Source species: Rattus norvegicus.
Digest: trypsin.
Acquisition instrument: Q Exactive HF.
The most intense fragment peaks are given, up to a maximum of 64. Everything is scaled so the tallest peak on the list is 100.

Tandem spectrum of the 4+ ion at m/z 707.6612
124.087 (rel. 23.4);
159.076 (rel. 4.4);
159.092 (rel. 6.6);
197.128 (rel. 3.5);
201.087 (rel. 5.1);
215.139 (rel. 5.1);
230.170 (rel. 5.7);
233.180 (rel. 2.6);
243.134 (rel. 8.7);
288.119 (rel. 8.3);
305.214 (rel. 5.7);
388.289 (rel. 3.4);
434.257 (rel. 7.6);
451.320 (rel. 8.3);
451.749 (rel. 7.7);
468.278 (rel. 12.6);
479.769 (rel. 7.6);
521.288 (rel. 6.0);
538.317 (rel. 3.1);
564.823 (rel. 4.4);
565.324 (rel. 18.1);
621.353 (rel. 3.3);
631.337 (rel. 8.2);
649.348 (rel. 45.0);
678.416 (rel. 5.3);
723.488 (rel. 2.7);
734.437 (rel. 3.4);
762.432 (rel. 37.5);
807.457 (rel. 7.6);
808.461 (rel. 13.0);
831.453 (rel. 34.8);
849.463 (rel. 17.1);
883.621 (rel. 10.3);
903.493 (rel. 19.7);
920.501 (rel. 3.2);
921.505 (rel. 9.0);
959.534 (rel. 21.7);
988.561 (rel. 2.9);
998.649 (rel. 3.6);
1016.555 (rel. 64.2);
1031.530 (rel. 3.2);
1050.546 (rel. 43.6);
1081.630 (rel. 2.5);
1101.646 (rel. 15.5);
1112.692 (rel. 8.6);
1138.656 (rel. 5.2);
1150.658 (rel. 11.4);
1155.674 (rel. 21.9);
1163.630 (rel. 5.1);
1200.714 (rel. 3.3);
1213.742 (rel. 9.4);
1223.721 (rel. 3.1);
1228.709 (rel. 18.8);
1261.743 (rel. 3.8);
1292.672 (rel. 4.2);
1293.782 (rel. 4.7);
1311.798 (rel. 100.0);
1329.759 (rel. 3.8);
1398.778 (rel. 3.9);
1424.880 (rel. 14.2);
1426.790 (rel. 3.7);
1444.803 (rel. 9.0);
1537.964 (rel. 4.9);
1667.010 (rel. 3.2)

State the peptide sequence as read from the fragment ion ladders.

The precursor at m/z 707.6612 with charge 4+ has a neutral mass of 2826.616 Da.

From a start of water plus a proton (19.018), the y ions read from the C-terminal end:
y1 451.320: +432.302 = K(+304.21)
y2 883.621: +432.301 = K(+304.21)
y3 998.649: +115.028 = D
y4 1112.692: +114.043 = N
y5 1213.742: +101.050 = T
MH+ minus the last y ion: 1613.88 = residues left unassigned

Stepping through the b ions from the N-terminus, beginning from a proton (1.007):
b1 434.257: +433.250 = E with the terminal +304.21
b2 521.288: +87.031 = S
b3 649.348: +128.060 = Q
b4 762.432: +113.084 = L/I
b5 849.463: +87.031 = S
b6 920.501: +71.038 = A

From b 920.501, y 1213.742 and the neutral mass: 694.39 = residues left unassigned

What the steps support is (+304.21)-ESQLSA<694.39>TNDK(+304.21)K(+304.21); they leave the rest open. Any L could be I.

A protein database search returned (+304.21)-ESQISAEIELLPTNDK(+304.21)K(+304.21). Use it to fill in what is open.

EIELLP weighs 694.390, for the gap of 694.39.
Calculated mass 2826.616 Da; observed 2826.616 Da.

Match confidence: very high
Fragment matches: 288.119 int(SAE); 305.214 tag ion; 434.257 b1; 451.320 y1; 521.288 b2; 621.353 a3; 631.337 b3-H2O; 649.348 b3; 734.437 a4; 762.432 b4; 831.453 b5-H2O; 849.463 b5; 883.621 y2; 920.501 b6; 998.649 y3; 1031.530 b7-H2O; 1081.630 y14-NH3^2+; 1112.692 y4; 1213.742 y5